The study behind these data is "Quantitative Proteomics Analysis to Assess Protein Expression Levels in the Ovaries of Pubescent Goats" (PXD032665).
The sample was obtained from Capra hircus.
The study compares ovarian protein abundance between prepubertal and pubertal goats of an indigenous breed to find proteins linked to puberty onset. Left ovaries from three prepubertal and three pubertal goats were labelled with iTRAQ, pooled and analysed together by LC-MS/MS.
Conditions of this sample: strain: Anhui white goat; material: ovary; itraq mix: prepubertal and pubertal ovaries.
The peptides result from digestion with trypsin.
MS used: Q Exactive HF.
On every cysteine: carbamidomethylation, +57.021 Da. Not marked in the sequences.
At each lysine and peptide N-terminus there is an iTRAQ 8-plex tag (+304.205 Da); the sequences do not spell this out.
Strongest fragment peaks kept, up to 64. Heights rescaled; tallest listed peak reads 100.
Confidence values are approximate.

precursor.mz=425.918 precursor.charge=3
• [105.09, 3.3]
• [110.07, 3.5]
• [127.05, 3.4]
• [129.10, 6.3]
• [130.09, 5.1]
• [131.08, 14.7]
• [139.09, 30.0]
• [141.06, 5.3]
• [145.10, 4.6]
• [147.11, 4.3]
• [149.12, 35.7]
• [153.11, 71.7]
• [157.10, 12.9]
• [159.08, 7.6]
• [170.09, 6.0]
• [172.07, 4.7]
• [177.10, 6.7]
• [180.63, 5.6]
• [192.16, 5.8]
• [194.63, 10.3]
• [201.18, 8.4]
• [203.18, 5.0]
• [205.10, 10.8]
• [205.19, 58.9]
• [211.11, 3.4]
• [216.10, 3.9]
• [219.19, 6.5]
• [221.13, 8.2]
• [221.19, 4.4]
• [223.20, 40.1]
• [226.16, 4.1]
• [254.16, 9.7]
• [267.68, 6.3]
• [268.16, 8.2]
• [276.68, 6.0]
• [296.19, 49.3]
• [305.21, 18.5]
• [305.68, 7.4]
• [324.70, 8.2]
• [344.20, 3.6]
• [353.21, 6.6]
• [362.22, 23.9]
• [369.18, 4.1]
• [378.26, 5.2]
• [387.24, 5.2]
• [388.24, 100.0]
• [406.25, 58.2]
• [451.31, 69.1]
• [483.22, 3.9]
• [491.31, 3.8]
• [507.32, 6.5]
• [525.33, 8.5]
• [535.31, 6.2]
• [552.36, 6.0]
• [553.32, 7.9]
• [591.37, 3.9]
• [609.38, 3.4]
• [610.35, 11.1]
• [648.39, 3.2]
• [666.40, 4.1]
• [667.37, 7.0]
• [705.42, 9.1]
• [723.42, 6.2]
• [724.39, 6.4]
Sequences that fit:
* TFGGGTK 0.99
Calculated mass: 1274.7444 Da
Explained intensity: 39%
Bonds covered: 6 of 6
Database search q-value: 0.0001
Residues the ladder does not order: none
Fragment ions: 172.07 -> int GGG | 216.10 -> int GGT | 226.16 -> y1++ | 267.68 -> y2-H2O++ | 276.68 -> y2++ | 296.19 -> y3-H2O++ | 305.21 -> cleaved tag | 324.70 -> y4-H2O++ | 353.21 -> y5-H2O++ | 362.22 -> y5++ | 378.26 -> a1 | 406.25 -> b1 | 451.31 -> y1 | 525.33 -> a2 | 535.31 -> b2-H2O | 552.36 -> y2 | 553.32 -> b2 | 591.37 -> y3-H2O | 609.38 -> y3 | 610.35 -> b3 | 648.39 -> y4-H2O | 666.40 -> y4 | 667.37 -> b4 | 705.42 -> y5-H2O | 723.42 -> y5 | 724.39 -> b5